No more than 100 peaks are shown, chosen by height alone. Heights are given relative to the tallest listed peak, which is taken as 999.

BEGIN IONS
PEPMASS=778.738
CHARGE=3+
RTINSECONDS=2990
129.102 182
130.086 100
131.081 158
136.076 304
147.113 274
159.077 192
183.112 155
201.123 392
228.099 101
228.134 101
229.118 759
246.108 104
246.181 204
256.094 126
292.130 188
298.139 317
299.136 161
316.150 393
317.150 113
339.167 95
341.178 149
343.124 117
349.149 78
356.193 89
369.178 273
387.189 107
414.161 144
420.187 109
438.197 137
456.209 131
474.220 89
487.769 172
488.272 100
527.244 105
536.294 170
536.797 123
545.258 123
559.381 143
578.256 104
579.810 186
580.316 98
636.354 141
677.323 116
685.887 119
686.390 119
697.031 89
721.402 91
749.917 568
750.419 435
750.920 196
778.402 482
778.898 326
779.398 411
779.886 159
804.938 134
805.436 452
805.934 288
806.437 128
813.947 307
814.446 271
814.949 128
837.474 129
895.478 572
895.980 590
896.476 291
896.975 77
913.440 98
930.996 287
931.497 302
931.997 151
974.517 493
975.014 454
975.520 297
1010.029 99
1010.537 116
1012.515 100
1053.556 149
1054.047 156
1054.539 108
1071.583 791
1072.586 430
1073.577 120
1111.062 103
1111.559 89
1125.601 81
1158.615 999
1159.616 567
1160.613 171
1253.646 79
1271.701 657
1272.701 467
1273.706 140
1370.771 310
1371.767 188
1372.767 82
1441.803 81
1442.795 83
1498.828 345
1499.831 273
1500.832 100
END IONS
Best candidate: LDSASAYQGAVISPHYDSLLVK (99%)
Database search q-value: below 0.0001
Stretches of unproven order: Y16-D17, S18-L20
Peak assignments: 129.102 -> y1-H2O+, 130.086 -> y1-NH3+, 131.081 -> int SA-CO, 136.076 -> Y immonium, 147.113 -> y1+, 159.077 -> int SA, 201.123 -> a2+, 228.099 -> int SAS-H2O, 228.134 -> int GAV, 229.118 -> b2+, 246.108 -> int SAS, 246.181 -> y2+, 292.130 -> int YQ, 298.139 -> b3-H2O+, 316.150 -> b3+, 349.149 -> int YQG, 356.193 -> int QGAV, 369.178 -> b4-H2O+, 387.189 -> b4+, 420.187 -> int AYQG, 456.209 -> b5-H2O+, 474.220 -> b5+, 487.769 -> y8++, 488.272 -> y8++ iso1, 527.244 -> b6-H2O+, 536.294 -> y9++, 536.797 -> y9++ iso1, 545.258 -> b6+, 559.381 -> y5+, 579.810 -> y10++, 580.316 -> y10++ iso1, 636.354 -> y11++, 685.887 -> y12++, 686.390 -> y12++ iso1, 721.402 -> y13++, 749.917 -> y14++, 750.419 -> y14++ iso1, 750.920 -> y14++ iso2, 804.938 -> y15-H2O++, 805.436 -> y15-NH3++, 805.934 -> y15-NH3++ iso1, 806.437 -> y15-NH3++ iso2, 813.947 -> y15++, 814.446 -> y15++ iso1, 814.949 -> y15++ iso2, 837.474 -> y7+, 895.478 -> y16++, 895.980 -> y16++ iso1, 896.476 -> y16++ iso2, 896.975 -> y16++ iso3, 930.996 -> y17++, 931.497 -> y17++ iso1, 931.997 -> y17++ iso2, 1010.029 -> y19++, 1010.537 -> y19++ iso1, 1053.556 -> y20++, 1071.583 -> y9+, 1072.586 -> y9+ iso1, 1111.062 -> y21++, 1111.559 -> y21++ iso1, 1158.615 -> y10+, 1159.616 -> y10+ iso1, 1160.613 -> y10+ iso2, 1271.701 -> y11+, 1272.701 -> y11+ iso1, 1273.706 -> y11+ iso2, 1370.771 -> y12+, 1371.767 -> y12+ iso1, 1372.767 -> y12+ iso2, 1441.803 -> y13+, 1442.795 -> y13+ iso1, 1498.828 -> y14+, 1499.831 -> y14+ iso1, 1500.832 -> y14+ iso2

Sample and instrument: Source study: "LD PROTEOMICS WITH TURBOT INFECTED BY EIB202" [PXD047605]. In terms of species, the sample is from Scophthalmus maximus. Experimental condition: material: liver lipid droplets; time: 48 hours post-injection; treatment: PBS injection (control). The peptides result from digestion with trypsin. Recorded with HCD fragmentation (instrument: Q Exactive HF).